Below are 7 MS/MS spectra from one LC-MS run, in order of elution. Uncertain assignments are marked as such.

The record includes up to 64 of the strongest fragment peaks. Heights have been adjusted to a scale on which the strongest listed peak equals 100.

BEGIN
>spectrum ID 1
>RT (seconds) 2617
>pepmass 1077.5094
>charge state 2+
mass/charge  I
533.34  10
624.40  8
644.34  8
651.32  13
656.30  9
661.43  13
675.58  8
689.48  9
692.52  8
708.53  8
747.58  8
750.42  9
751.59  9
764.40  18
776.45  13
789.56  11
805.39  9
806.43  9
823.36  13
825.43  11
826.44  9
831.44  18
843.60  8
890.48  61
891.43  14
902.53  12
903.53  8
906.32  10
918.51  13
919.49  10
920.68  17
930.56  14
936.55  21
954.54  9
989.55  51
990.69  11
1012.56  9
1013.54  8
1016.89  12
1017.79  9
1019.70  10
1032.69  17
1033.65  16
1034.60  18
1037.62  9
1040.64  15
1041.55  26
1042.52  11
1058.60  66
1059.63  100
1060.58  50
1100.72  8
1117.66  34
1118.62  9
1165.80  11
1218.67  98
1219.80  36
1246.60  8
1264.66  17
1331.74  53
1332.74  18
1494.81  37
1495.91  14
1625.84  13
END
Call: VEN[Deamidated]GQMYITQVNDQGETVK 0.70; alternatively VENGQ[Deamidated]MYITQVNDQGETVK 0.25
Organism: Acidithiobacillus caldus
Fragment matches under the best match: 1218.67 y11, 890.48 y8, 1331.74 y12, 989.55 y9, 1494.81 y13, 1219.80 y11 isotope, 1117.66 y10, 936.55 b8, 1332.74 y12 isotope, 1264.66 b11, 891.43 y8 isotope, 1495.91 y13 isotope, 823.36 b7, 776.45 y7, 918.51 b8-18, 661.43 y6, 1625.84 y14, 990.69 y9 isotope, 533.34 y5, 805.39 b7-18, 1037.62 b9, 1118.62 y10 isotope, 1246.60 b11-18, 644.34 y6-17

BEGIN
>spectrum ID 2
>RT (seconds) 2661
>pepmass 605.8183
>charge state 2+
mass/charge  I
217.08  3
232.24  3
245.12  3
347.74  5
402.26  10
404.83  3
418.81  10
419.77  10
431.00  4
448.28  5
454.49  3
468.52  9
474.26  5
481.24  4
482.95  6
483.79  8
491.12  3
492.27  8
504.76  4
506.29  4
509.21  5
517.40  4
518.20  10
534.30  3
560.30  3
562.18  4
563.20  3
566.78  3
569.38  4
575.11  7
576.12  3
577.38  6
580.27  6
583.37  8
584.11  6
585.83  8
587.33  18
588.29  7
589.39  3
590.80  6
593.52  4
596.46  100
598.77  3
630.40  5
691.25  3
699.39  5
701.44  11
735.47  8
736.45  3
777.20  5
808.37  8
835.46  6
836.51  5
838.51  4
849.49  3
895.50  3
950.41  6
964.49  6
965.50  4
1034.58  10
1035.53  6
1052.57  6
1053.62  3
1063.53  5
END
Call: MLEGSAQFIGR via the M+2 peak 0.90
Modified residues: none; Organism: Acidithiobacillus caldus
Fragment matches: 518.20 b5, 1034.58 b10, 492.27 y4, 1035.53 b10 isotope, 964.49 y9, 835.46 y8, 699.39 b7-18, 965.50 y9 isotope, 232.24 y2, 217.08 a2, 245.12 b2

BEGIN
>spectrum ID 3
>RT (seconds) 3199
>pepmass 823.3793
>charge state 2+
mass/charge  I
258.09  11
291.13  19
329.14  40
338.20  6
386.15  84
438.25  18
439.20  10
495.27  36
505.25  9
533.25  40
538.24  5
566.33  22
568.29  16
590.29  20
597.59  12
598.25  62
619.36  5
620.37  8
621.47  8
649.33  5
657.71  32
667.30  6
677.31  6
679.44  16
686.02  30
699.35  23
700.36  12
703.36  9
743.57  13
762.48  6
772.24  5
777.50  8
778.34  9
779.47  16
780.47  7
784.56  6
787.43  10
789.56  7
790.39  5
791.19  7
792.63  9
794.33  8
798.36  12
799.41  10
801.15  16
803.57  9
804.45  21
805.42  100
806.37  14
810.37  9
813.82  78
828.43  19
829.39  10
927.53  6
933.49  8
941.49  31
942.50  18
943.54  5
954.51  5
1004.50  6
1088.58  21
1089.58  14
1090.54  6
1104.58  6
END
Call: TGDGPQFLEMETYR via the M+2 peak 0.99
Modified residues: none; Organism: Acidithiobacillus caldus
Fragment matches: 813.82 prec-18^2+, 657.71 y10^2+, 941.49 y7, 686.02 y11^2+, 699.35 y5, 1088.58 y8, 828.43 y6, 942.50 y7 isotope, 568.29 y4, 1089.58 y8 isotope, 743.57 y12^2+, 798.36 b8-18, 700.36 y5 isotope, 829.39 y6 isotope, 810.37 y6-18, 703.36 b7, 927.53 b9-18, 338.20 y2, 538.24 b6-18

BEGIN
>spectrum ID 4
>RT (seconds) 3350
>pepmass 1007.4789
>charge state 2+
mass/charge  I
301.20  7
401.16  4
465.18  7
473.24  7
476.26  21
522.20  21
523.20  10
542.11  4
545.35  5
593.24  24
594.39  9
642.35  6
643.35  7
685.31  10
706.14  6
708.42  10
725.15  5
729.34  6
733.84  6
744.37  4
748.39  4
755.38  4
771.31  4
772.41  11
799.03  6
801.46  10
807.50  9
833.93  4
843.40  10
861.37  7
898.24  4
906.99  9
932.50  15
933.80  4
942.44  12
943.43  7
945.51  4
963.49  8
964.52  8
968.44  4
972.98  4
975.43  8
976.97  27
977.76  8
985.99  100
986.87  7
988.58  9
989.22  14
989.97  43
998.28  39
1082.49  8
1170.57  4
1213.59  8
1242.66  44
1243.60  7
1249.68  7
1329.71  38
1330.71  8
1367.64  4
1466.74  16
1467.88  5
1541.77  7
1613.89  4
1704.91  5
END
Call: [Carbamyl]-SAGAAFHSPNVMGTGIYYK 0.85; alternatively other 0.15
Modified residues: carbamylation on the N-terminus; Organism: Acidithiobacillus caldus
Fragment matches: 1242.66 y11, 998.28 prec-18^2+, 1329.71 y12, 1466.74 y13, 932.50 y8, 942.44 y18^2+, 772.41 b8, 843.40 y15^2+, 685.31 b7, 801.46 y7, 906.99 y17^2+, 807.50 y14^2+, 1330.71 y12 isotope, 1082.49 b11, 1213.59 b12, 1541.77 b16, 1243.60 y11 isotope, 643.35 y5, 473.24 y3, 733.84 y13^2+, 1704.91 b17, 1467.88 y13 isotope, 401.16 b5, 833.93 y15-18^2+, 755.38 b8-17, 1613.89 y14

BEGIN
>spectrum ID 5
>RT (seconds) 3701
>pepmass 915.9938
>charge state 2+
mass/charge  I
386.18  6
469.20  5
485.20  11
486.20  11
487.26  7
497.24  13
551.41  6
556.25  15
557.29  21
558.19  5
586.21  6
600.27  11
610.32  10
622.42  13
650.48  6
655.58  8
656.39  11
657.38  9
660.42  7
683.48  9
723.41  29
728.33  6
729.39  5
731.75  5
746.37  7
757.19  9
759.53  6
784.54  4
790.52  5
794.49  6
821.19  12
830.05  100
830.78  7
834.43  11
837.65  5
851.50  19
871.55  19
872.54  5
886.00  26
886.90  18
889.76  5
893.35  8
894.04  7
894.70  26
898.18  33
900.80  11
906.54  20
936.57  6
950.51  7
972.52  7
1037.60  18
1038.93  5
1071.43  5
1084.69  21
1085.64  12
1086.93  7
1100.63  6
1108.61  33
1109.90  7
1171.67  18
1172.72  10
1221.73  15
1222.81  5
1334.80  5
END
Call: [Carbamyl]-EPVGALIASVQPHEAAAK 0.90
Modified residues: carbamylation on the N-terminus; Organism: Acidithiobacillus caldus
Fragment matches: 830.05 y17^2+, 1108.61 y11, 723.41 y7 or b7, 851.50 y8, 1037.60 y10, 1221.73 y12, 497.24 b5, 834.43 y8-17, 610.32 b6, 950.51 y9, 794.49 b8, 1334.80 y13, 1222.81 y12 isotope, 469.20 a5

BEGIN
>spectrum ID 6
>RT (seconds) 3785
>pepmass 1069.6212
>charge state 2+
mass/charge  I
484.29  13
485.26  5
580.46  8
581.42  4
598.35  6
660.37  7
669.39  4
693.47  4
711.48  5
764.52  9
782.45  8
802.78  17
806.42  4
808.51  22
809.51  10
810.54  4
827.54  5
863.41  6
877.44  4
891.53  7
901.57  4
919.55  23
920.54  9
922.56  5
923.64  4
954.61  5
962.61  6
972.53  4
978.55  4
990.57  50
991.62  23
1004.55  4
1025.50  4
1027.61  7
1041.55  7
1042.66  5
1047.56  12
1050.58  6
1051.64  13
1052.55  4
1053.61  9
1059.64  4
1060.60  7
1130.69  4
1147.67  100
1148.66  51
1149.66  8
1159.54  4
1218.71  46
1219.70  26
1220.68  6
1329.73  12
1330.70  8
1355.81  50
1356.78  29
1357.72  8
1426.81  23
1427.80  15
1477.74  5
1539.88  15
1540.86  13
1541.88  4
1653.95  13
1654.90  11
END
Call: TQLAAILAHAPQNPNIPVLR via the M+1 peak 0.90; alternatively TQLAAILAHAPQNPN[Deamidated]IPVLR 0.10
Modified residues: none; Organism: Acidithiobacillus caldus
Fragment matches under the best match: 1147.67 y10, 1148.66 y10 isotope, 1355.81 y12, 990.57 b10, 1218.71 y11, 1356.78 y12 isotope, 1219.70 y11 isotope, 991.62 b10 isotope, 1426.81 y13 or b14, 919.55 b9, 808.51 y7, 1539.88 y14, 1653.95 b16, 484.29 y4, 1540.86 b15, 1329.73 b13, 1654.90 b16 isotope, 809.51 y7 isotope, 920.54 b9 isotope, 764.52 b8-18, 782.45 b8, 1330.70 b13 isotope, 891.53 a9, 598.35 b6, 962.61 a10, 1050.58 y9, 485.26 b5, 954.61 y18^2+, 922.56 y8, 1130.69 y10-17, 901.57 b9-18, 1541.88 b15 isotope, 1059.64 a11, 972.53 b10-18

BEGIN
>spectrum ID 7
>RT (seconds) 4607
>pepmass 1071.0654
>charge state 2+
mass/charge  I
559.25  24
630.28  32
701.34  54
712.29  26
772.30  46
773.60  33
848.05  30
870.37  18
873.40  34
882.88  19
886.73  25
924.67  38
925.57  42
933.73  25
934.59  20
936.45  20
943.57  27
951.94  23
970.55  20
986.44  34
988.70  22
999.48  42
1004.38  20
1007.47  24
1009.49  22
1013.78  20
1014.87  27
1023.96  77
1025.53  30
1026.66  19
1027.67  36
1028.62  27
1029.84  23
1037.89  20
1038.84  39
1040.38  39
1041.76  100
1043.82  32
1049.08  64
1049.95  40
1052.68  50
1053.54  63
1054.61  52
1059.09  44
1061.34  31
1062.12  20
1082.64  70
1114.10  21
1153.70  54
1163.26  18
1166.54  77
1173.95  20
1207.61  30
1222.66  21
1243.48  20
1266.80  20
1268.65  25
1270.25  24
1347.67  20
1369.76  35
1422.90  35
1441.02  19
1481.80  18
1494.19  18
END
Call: [Carbamyl]-AIMEAAAATDAPVILQASAGAR 0.90
Modified residues: carbamylation on the N-terminus; Organism: Acidithiobacillus caldus
Fragment matches: 1082.64 y11, 1153.70 y12, 701.34 b7, 772.30 b8, 1369.76 y14, 873.40 b9, 773.60 y8, 630.28 b6, 1268.65 y13, 559.25 b5, 1481.80 b15

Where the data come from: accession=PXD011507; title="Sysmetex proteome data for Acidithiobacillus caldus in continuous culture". The sample derives from Acidithiobacillus caldus. Sample details: strain: DSM 8584; genome: GCF_000175575.2; setting: axenic continuous culture, 38 °C; medium: Mackintosh basal salt medium with 5 mM potassium tetrathionate, pH 2.0. Digested with trypsin. How were the spectra acquired? On LTQ Orbitrap Elite, using CID. The fragment scans are low resolution (about ±0.5 m/z).